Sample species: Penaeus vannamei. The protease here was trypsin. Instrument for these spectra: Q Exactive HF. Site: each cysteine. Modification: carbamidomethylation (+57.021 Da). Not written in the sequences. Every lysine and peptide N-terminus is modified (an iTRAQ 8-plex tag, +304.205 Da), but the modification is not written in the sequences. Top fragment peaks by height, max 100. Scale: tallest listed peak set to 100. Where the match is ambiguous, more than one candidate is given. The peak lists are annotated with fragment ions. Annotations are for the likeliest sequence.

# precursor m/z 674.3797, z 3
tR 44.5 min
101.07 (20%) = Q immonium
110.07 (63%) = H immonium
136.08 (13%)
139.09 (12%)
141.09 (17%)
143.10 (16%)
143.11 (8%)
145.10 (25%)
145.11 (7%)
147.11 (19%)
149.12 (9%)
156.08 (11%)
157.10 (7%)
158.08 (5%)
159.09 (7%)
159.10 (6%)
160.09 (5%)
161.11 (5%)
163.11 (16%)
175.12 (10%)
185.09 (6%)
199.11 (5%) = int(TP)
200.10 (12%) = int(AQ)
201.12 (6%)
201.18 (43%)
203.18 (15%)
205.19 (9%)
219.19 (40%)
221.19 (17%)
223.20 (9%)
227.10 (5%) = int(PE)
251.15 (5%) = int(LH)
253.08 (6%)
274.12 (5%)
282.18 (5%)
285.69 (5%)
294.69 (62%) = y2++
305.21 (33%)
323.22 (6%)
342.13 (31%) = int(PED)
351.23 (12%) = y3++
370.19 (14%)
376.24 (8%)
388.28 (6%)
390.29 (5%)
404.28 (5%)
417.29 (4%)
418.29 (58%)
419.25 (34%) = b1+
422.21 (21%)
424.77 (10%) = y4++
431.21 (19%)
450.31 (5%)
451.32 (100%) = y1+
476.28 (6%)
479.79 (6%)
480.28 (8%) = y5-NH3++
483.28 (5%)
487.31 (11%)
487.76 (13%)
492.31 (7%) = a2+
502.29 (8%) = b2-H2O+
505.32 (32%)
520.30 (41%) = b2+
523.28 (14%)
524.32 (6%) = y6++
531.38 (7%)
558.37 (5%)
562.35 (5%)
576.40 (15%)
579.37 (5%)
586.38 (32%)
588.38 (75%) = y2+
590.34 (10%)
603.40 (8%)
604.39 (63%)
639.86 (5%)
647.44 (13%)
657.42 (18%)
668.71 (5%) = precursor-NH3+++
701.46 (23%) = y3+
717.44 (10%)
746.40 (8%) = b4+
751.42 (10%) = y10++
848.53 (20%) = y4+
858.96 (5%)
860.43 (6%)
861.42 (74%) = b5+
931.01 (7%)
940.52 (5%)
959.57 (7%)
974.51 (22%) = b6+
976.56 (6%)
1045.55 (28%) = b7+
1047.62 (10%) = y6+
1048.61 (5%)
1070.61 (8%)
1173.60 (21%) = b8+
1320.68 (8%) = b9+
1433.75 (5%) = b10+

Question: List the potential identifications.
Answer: {"NTPEDIAQFLHK": 0.99}

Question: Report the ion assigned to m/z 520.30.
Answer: mz=520.30; ion=b2+; description=the first 2 residues (NT), charge 1+

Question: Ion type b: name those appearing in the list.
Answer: b1, b2, b4, b5, b6, b7, b8, b9 and b10.